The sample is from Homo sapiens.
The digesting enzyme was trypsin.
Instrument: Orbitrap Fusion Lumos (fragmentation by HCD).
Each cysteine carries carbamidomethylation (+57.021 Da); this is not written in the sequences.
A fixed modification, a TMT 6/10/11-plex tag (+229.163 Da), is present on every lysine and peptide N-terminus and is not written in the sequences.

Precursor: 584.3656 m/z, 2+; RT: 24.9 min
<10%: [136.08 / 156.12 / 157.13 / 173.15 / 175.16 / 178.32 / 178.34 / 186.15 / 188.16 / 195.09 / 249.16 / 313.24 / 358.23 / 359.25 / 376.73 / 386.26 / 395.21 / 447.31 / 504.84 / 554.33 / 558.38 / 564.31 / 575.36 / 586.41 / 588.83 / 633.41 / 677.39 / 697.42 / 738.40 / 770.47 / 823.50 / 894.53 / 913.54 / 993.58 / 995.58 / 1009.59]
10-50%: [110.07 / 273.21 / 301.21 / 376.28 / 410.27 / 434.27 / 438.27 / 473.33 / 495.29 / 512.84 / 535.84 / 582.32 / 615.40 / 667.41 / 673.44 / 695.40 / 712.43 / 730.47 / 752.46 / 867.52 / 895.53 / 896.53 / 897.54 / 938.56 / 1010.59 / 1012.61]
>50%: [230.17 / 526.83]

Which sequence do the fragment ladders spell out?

A neutral mass of 1166.717 Da follows from the precursor at m/z 584.3656 with charge 2+.

From the C-terminus, the y series, with water plus one proton (19.018) as its origin:
y2 473.33: +454.31 = a gap that may be K(+229.16) + P (this step gives no order)
y3 586.41: +113.08 = L/I
y4 673.44: +87.03 = S
y5 730.47: +57.03 = G
y6 867.52: +137.05 = H
MH+ exceeds the last y ion by 300.20, corresponding to A with the terminal +229.16

b series read N-terminus first; origin at a proton (1.007):
b1 301.21: +300.20 = A with the terminal +229.16
b2 438.27: +137.06 = H
b3 495.29: +57.02 = G
b4 582.32: +87.03 = S
b5 695.40: +113.08 = L/I
Interval from the last b ion to the full peptide (MH+ less H2O): 454.31 = a gap that may be K(+229.16) + P (this step gives no order)

These steps get as far as AHGSL[454.31 Da], leaving the gaps open. Leu and Ile weigh the same, so both are written L.

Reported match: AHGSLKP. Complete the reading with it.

The gap of 454.31 is K[TMT6plex]P, calculated 454.311.
The peptide's calculated mass is 1166.718 Da.

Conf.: very high
Peak identities:
ion	m/z
y(2)	473.33
y(3)	586.41
y(4)	673.44
y(5)	730.47
y(6)	867.52
y(6)++	434.27
b(1)	301.21
b(2)	438.27
b(3)	495.29
b(4)	582.32
b(5)	695.40
b(6)++	526.83
b(4)-H2O	564.31
b(5)-H2O	677.39
a(1)	273.21
a(2)	410.27
a(4)	554.33
a(5)	667.41
parent-H2O++	575.36
internal-HG	195.09
internal-HGSL	395.21
internal-SLK	558.38
internal-GSLK	615.40
immonium H	110.07
tag ion	230.17